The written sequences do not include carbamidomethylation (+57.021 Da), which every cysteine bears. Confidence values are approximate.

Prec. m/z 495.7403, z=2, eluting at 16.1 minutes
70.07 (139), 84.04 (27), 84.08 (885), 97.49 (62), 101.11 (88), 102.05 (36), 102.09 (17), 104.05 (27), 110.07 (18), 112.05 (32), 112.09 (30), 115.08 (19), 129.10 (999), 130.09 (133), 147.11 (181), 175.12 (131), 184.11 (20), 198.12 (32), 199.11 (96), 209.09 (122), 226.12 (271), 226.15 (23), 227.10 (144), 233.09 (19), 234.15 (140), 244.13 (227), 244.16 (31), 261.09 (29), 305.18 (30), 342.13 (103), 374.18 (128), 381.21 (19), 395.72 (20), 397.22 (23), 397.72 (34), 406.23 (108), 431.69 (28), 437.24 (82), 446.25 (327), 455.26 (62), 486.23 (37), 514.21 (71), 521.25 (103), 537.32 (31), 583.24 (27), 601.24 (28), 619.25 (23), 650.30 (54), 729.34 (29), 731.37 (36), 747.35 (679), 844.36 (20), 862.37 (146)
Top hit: KDPEDTASK (99%)
PTMs: none | Intensity explained: 77% | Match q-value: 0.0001 | Measured neutral mass: 989.466 Da | Order not shown by the fragments: none
Peak labels:
70.07 139 immonium P
84.04 27 immonium E-H2O
84.08 885 immonium K-NH3
97.49 62 ?
101.11 88 a(1)
102.05 36 immonium E
102.09 17 ?
104.05 27 ?
110.07 18 ?
112.05 32 ?
112.09 30 ?
115.08 19 ?
129.10 999 y(1)-H2O
130.09 133 y(1)-NH3
147.11 181 y(1)
175.12 131 ?
184.11 20 ?
198.12 32 ?
199.11 96 ?
209.09 122 ?
226.12 271 b(2)-H2O
226.15 23 ?
227.10 144 b(2)-NH3
233.09 19 ?
234.15 140 y(2)
244.13 227 b(2)
244.16 31 ?
261.09 29 ?
305.18 30 y(3)
342.13 103 internal DPE
374.18 128 y(7) 2+
381.21 19 ?
395.72 20 ?
397.22 23 ?
397.72 34 ?
406.23 108 y(4)
431.69 28 y(8) 2+
437.24 82 ?
446.25 327 ?
455.26 62 ?
486.23 37 ?
514.21 71 internal PEDTA
521.25 103 y(5)
537.32 31 ?
583.24 27 ?
601.24 28 internal PEDTAS
619.25 23 ?
650.30 54 y(6)
729.34 29 y(7)-H2O
731.37 36 ?
747.35 679 y(7)
844.36 20 b(8)
862.37 146 y(8)

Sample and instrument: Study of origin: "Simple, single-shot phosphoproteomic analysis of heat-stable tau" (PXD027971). The study's record names Macaca mulatta and Rattus norvegicus. Sample conditions: material: dorsolateral prefrontal cortex; time: 7 years of age; age group: young; extract: heat-stable fraction, TiO2 phosphopeptide enrichment. Digest: trypsin. The spectra were recorded on Q Exactive.